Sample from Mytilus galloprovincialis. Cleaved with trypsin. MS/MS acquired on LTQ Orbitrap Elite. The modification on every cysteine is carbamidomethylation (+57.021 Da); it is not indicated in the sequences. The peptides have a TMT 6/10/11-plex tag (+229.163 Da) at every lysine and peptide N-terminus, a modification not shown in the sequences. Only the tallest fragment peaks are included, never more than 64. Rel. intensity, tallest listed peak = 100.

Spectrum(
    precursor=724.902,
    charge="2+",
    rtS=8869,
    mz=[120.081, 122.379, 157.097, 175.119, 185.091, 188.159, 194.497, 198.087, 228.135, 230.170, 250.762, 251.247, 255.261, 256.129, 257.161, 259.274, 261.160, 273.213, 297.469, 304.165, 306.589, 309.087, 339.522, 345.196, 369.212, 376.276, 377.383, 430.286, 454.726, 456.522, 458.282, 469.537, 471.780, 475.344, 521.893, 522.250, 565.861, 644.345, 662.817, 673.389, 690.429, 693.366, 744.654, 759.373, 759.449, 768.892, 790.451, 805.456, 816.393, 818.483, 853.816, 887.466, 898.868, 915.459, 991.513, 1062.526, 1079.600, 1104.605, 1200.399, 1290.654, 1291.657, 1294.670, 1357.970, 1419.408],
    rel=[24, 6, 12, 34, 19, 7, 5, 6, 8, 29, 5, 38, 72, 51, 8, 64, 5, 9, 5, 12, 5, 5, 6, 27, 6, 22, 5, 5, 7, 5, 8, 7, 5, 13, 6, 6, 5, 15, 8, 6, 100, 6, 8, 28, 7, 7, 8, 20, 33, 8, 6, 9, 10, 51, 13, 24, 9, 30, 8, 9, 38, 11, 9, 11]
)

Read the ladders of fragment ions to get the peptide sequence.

Precursor m/z 724.902 at 2+ works out to 1447.789 Da neutral mass.

With water plus a proton (19.018) as the starting point, the y ladder from the C-terminus reads:
y1 175.119: +156.101 = R
y? 690.429: +515.310 = a gap, not read here
y? 805.456: +115.027 = tentatively D
y? 991.513: +186.057 = a gap (could be A + D, or E + G, in either order)
y? 1104.605: +113.092 = L/I
Last y -> MH+ (whole peptide): 344.19 = D with the terminal +229.16

Reading the b ions from the N-terminus, with a proton (1.007) as the start:
b1 345.196: +344.189 = D with the terminal +229.16
b2 458.282: +113.086 = L/I
b? 644.345: +186.063 = a gap (could be W, or A + D, or E + G, in either order)
b? 759.373: +115.028 = tentatively D
b? 816.393: +57.020 = G
b? 915.459: +99.066 = V
b? 1062.526: +147.067 = F
From the final b ion to the full peptide (MH+, water subtracted): 368.26 = a gap, not read here

Across the two ladders, b 1062.526 to the complement of y 175.119: 212.16 = a gap (could be L/I + V, in either order)

From these steps alone: DL<gap 186.063><gap 115.028>GVF<gap 212.16>R. Any L could be I.

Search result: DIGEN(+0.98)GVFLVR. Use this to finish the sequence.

GE accounts for the 186.063 gap (calc. 186.064).
N(+0.98) accounts for the 115.028 gap (calc. 115.027).
LV accounts for the 212.16 gap (calc. 212.152).
Total: 1447.787 Da calculated, 1447.789 Da from the precursor.

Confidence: very high, 99%
Matched peaks:
- y1, 175.119
- y6, 690.429
- y7, 805.456
- y9, 991.513
- y10, 1104.605
- b1, 345.196
- b2, 458.282
- b4, 644.345
- b5, 759.373
- b6, 816.393
- b7, 915.459
- b8, 1062.526
- y2-NH3, 257.161
- a2, 430.286
- a7, 887.466
- internal GVF, 304.165
- immonium F, 120.081
- intact tag, 230.170